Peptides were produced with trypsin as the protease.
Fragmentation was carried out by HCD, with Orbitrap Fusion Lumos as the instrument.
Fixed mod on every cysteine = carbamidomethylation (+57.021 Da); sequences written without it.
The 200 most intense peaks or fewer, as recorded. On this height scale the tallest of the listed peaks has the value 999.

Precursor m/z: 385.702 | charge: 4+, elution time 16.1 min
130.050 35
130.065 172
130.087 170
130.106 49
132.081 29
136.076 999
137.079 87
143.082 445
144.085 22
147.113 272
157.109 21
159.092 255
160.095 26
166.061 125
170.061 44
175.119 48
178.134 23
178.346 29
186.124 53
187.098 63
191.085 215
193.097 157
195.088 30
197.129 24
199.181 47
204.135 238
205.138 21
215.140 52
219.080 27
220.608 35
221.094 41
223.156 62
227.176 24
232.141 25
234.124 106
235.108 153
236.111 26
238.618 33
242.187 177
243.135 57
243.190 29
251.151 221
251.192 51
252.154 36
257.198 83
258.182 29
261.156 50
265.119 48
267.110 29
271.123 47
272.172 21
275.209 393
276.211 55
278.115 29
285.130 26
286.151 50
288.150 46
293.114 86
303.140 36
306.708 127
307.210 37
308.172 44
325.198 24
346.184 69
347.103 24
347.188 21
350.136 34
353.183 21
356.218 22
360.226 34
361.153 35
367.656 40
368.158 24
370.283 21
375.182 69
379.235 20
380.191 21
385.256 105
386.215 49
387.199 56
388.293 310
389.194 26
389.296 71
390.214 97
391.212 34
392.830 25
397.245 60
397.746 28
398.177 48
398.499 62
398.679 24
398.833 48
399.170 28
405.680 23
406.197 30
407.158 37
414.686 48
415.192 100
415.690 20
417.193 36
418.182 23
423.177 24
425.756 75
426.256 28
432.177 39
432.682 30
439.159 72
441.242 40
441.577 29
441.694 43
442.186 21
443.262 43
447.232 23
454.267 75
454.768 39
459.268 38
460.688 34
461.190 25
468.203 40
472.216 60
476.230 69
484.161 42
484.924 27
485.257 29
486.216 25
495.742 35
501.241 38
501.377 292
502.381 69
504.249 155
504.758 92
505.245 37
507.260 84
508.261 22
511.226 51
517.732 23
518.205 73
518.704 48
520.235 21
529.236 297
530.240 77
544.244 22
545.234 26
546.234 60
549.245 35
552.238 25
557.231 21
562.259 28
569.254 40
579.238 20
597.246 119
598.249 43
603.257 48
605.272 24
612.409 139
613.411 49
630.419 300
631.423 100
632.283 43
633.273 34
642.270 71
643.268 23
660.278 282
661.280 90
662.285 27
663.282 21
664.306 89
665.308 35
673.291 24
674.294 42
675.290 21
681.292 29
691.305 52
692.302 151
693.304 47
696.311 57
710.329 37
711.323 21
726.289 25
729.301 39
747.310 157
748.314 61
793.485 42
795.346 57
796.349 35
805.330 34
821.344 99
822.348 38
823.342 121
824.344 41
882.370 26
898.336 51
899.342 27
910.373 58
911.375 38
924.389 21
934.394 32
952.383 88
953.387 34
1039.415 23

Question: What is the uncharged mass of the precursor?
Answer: It is 1538.779 Da, since (m/z − 1.00728) × 4 gives that value.

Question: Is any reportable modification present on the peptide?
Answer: No modification to report.

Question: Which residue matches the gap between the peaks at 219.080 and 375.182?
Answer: gap=156.102; residue=arginine (R); residue mass=156.101

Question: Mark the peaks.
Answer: y1-NH3 130.087; Imm-Y 136.076; Imm-Y 13C 137.079; y1 147.113; a2 191.085; b2 219.080; y4^2+ 251.192; y2-H2O 257.198; y2-NH3 258.182; y2 275.209; y2 13C 276.211; int GGY 278.115; y5-H2O^2+ 306.708; y5-H2O^2+ 13C 307.210; int GYE 350.136; int EII 356.218; y3-H2O 370.283; b3 375.182; y3 388.293; y3 13C 389.296; y6^2+ 397.245; y6^2+ 13C 397.746; int YEI 406.197; int EGGY 407.158; int REE 415.192; int MRE 417.193; y7^2+ 425.756; y7^2+ 13C 426.256; y11^3+ 441.242; y11^3+ 13C 441.577; y8^2+ 454.267; y8^2+ 13C 454.768; int REEG 472.216; y12^3+ 484.924; y12^3+ 13C 485.257; b4-H2O 486.216; y4 501.377; y4 13C 502.381; int MREE 546.234; a5 605.272; y5-H2O 612.409; y5-H2O 13C 613.411; y5 630.419; y5 13C 631.423; b5 633.273; b7-H2O 729.301; b7 747.310; b7 13C 748.314; y6 793.485; b8 910.373; b8 13C 911.375; b9 1039.415

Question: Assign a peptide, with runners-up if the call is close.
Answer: SMREEGGYEIIKK - 0.99
Further peaks fit a co-eluting peptide: IHGCELHEGDWGK/4 at m/z 385.18, with y2 204.135; b2 251.151; b3 308.172; y3 390.214; b4 468.203; y4 505.245; y5 562.259; b5 597.246; y6 691.305; b6 710.329